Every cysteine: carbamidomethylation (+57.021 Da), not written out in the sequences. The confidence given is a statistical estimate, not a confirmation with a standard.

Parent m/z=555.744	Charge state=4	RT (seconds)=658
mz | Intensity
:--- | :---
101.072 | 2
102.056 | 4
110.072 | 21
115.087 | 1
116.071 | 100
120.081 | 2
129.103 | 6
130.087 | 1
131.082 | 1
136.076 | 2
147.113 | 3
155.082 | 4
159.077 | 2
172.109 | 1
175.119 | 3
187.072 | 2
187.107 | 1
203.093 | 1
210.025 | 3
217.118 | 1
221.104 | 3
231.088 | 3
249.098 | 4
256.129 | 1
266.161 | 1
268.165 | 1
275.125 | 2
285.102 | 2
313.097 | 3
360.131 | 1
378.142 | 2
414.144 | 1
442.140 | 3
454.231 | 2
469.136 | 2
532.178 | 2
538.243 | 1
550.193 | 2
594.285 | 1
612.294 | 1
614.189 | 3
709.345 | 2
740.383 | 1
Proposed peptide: (fo)-M(ox)HEGDEGPGHHHKPGLGEGTP
Estimated probability: 0.35
Close rivals: none of these - 0.65
Observed mass: 2218.947 Da
Peak assignments:
116.071 y1
217.118 y2
313.097 b2
442.140 b3
614.189 b5
256.129 y3-H2O
612.294 y7-H2O
249.098 b2-CH4SO
378.142 b3-CH4SO
550.193 b5-CH4SO
285.102 a2
414.144 a3
131.082 int(GT-CO)
155.082 int(GP)
159.077 int(GT)
187.072 int(EG)
266.161 int(HK)
268.165 int(PGL)
275.125 int(HH)
454.231 int(PGLGE)
102.056 imm E
110.072 imm H

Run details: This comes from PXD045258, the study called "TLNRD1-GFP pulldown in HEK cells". Sample organism: Homo sapiens. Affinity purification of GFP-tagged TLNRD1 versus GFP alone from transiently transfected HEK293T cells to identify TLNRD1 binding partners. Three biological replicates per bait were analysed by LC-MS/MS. Digestion was done with trypsin. Acquisition details: instrument Orbitrap Fusion Lumos, fragmentation HCD.